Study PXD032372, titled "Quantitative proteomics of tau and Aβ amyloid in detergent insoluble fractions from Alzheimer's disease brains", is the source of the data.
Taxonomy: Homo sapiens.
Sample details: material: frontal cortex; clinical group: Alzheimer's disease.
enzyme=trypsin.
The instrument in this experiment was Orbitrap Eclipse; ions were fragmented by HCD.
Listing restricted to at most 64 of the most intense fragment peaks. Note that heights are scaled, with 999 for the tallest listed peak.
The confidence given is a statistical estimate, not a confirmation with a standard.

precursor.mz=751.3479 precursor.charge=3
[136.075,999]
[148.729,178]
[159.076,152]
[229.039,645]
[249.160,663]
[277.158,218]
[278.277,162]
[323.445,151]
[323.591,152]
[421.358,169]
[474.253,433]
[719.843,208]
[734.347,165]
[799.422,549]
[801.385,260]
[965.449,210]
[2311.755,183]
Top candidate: YLSASEYGSSVDGHPEVPETK 90%
Modified residues: none
Formula: C98H146N24O37
Precursor error: -2.8 ppm
Bonds covered: 5 of 20
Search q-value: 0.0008
Protein match: Actin filament-associated protein 1-like 2 (AFAP1L2, Q8N4X5)
Measured neutral mass: 2251.022 Da
Fragment matches:
136.075	Y immonium
249.160	a2+
799.422	y7+
474.253	y4+
801.385	y15++
277.158	b2+
719.843	y14++
159.076	internal-SA